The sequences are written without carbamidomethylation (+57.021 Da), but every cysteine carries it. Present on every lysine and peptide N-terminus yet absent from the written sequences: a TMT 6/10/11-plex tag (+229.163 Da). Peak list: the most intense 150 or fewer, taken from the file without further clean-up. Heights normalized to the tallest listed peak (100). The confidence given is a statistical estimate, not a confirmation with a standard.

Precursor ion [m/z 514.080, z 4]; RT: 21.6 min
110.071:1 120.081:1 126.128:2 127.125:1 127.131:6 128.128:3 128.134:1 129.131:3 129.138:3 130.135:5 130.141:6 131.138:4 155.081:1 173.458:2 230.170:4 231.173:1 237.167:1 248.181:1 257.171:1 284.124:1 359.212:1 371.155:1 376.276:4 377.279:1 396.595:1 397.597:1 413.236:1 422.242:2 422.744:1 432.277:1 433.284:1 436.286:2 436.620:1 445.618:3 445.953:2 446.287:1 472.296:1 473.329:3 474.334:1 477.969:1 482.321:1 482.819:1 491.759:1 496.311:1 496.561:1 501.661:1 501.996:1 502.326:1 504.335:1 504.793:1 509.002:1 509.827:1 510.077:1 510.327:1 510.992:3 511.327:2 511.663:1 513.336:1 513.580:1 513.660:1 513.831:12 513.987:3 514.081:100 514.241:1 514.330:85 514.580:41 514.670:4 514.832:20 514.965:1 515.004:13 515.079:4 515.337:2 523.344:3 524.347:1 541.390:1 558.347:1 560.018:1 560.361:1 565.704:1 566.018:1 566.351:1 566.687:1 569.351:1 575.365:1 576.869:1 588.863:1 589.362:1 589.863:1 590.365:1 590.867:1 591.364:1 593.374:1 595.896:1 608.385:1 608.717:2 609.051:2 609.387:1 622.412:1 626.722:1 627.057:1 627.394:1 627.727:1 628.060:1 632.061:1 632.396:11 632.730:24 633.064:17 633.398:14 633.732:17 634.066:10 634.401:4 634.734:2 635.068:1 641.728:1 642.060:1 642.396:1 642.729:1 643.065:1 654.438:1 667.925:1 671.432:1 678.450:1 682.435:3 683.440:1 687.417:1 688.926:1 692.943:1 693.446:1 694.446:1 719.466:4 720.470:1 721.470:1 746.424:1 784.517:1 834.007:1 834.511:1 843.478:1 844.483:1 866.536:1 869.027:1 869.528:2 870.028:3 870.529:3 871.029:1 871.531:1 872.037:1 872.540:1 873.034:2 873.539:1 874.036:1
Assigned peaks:
- immonium F, 120.081
- reporter ion, 126.128
- reporter ion, 127.125
- reporter ion, 127.131
- reporter ion, 128.128
- reporter ion, 128.134
- reporter ion, 129.131
- reporter ion, 129.138
- reporter ion, 130.135
- reporter ion, 130.141
- reporter ion, 131.138
- cleaved tag, 230.170
- cleaved tag 13C, 231.173
- b1, 359.212
- y1, 376.276
- y1 13C, 377.279
- b4+++, 396.595
- b5+++, 445.618
- b5+++ 13C, 445.953
- b5+++ 13C2, 446.287
- b6+++, 477.969
- precursor-NH3++++, 509.827
- precursor-NH3++++ 13C, 510.077
- precursor-NH3++++ 13C2, 510.327
- b7+++, 510.992
- b7+++ 13C, 511.327
- b7+++ 13C2, 511.663
- precursor++++, 514.081
- precursor++++ 13C, 514.330
- precursor++++ 13C2, 514.580
- precursor++++ 13C3, 514.832
- y2, 523.344
- y2 13C, 524.347
- b8+++, 560.018
- y8+++, 565.704
- y3, 622.412
- b5++, 667.925
- y4, 719.466
- y4 13C, 720.470
- y4 13C2, 721.470
- y5, 866.536
Proposed sequence: ENKKFPVFK 99%
Modified residues: only the fixed ones | Elemental formula: C87[13C]16H165N17[15N]4O21 | Intensity explained: 58% | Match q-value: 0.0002 | Observed mass: 2052.291 Da | Order taken from the database: N2-K4

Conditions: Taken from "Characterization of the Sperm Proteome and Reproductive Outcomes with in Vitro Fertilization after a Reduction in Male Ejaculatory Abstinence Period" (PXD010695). The sample analysed here came from Homo sapiens. Sample conditions: material: sperm from semen; clinical group: normal. The peptides result from digestion with trypsin. Mass spectrometer: Orbitrap Fusion. Fragmentation method: HCD.